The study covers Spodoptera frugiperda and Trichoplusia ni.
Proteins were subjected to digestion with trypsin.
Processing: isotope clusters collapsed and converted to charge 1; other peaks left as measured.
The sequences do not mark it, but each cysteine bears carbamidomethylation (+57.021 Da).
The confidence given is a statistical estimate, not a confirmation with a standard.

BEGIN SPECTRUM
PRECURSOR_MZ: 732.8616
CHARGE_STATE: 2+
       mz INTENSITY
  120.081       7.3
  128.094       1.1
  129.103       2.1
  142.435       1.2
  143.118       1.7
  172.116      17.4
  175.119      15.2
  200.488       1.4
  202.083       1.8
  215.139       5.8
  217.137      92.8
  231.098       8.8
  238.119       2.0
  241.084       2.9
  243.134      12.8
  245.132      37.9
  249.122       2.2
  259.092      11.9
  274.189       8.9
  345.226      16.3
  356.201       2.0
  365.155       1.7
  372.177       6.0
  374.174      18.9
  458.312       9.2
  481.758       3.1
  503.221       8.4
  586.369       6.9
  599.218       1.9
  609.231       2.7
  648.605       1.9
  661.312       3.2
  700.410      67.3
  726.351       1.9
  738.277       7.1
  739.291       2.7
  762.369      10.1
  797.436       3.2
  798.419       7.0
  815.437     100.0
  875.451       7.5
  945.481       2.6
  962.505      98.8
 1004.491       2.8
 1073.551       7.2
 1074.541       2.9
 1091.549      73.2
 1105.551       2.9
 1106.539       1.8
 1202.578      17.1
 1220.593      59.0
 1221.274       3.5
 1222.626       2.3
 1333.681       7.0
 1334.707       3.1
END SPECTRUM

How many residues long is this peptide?
It contains 12 residues.

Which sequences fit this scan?
MLEEFN[Deamidated]NQLAVR (high)

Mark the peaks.
120.081 -> immonium F | 175.119 -> y1 | 215.139 -> int(LE-CO) | 217.137 -> a2 | 231.098 -> int(EE-CO) | 241.084 -> int(EE-H2O) | 243.134 -> int(LE) | 245.132 -> b2 | 259.092 -> int(EE) | 274.189 -> y2 | 345.226 -> y3 | 372.177 -> int(LEE) | 374.174 -> b3 | 458.312 -> y4 | 481.758 -> y8 2+ | 503.221 -> b4 | 586.369 -> y5 | 700.410 -> y6 | 798.419 -> y7-NH3 | 815.437 -> y7 | 945.481 -> y8-NH3 | 962.505 -> y8 | 1073.551 -> y9-H2O | 1091.549 -> y9 | 1202.578 -> y10-H2O | 1220.593 -> y10 | 1333.681 -> y11

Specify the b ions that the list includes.
b2, b3 and b4.

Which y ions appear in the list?
y1, y2, y3, y4, y5, y6, y7, y8, y9, y10 and y11.

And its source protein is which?
Pulmonary surfactant-associated protein B (LOC113497828, A0A7E5VYH6, Trichoplusia ni), residues 300 to 311.

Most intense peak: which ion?
m/z 815.437 is assigned as y7, that is, the last 7 residues (NNQLAVR), charge 1+.